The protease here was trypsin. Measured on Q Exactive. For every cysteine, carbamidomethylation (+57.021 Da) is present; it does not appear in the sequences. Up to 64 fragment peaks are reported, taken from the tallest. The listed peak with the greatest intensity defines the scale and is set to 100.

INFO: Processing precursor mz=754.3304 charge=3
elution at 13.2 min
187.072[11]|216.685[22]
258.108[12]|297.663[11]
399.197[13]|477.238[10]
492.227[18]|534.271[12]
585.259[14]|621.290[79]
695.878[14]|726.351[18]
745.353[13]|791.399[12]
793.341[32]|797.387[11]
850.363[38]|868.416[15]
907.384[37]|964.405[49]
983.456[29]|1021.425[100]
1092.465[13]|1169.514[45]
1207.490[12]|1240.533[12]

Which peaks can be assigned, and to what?
m/z 187.07: internal AD
m/z 258.11: internal GAE
m/z 399.20: b9^2
m/z 477.24: y5
m/z 492.23: b11^2
m/z 585.26: b13^2
m/z 621.29: y7
m/z 726.35: b8
m/z 793.34: y9
m/z 797.39: b9
m/z 850.36: y10
m/z 868.42: b10
m/z 907.38: y11
m/z 964.41: y12
m/z 983.46: b11
m/z 1021.43: y13
m/z 1092.47: y14
m/z 1169.51: b13
m/z 1207.49: y15

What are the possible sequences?
GRGPTGAEAADADAGGGGGDSGGGSTR [99%]